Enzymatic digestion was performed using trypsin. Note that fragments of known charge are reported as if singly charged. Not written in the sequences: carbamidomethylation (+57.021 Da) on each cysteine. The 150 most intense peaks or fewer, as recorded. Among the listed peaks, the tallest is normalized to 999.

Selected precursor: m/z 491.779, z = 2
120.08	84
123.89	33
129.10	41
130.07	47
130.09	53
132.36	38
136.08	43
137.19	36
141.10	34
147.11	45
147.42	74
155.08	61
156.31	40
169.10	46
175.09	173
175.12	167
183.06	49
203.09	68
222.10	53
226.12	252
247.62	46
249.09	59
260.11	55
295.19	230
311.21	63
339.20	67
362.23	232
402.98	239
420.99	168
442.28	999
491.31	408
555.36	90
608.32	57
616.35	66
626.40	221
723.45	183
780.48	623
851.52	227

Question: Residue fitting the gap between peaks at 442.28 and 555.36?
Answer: Delta = 113.08; match: leucine or isoleucine (L/I) (residue mass 113.08).

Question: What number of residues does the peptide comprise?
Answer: It contains 10 residues.

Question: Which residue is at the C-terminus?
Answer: Arginine, symbol R.

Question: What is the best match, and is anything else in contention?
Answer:
#1 MAGPALPAVR | 0.99

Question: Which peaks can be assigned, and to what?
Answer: 175.12 y1, 442.28 y4, 555.36 y5, 626.40 y6, 723.45 y7, 362.23 y7²⁺, 780.48 y8, 851.52 y9, 203.09 b2, 260.11 b3, 175.09 a2, 141.10 int PA-CO, 155.08 int GP, 169.10 int PA, 226.12 int AGP, 339.20 int GPAL

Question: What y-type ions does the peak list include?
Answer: y1, y4, y5, y6, y7, y8 and y9.

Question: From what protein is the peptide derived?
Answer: Uncharacterized protein LOC113498263 (LOC113498263, A0A7E5W065, Trichoplusia ni), residues 528 to 537.